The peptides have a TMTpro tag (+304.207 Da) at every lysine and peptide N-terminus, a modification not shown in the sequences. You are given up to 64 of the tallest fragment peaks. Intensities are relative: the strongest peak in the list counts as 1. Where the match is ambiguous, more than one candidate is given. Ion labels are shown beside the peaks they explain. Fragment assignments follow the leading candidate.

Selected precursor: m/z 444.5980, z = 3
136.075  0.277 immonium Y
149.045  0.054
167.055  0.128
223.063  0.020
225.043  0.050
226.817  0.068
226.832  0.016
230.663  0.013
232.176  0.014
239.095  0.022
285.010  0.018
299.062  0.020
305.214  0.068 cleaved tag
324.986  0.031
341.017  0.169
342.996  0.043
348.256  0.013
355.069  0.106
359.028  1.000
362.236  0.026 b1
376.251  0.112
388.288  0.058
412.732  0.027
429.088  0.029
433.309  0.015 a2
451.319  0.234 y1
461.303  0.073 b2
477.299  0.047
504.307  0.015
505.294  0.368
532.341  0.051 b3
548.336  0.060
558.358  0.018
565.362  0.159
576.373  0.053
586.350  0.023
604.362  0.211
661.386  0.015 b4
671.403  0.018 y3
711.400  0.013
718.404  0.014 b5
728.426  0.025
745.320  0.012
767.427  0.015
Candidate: GVAEGYK
ID confidence: very strong
Also possible: none found
Formula: C48[13C]14H100N10[15N]4O17; Theoretical neutral mass: 1330.7742 Da; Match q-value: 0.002; Measured neutral mass: 1330.772 Da; Order not fixed by the main ion series: none

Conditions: The digest was prepared with trypsin. Instrument used: Orbitrap Fusion Lumos.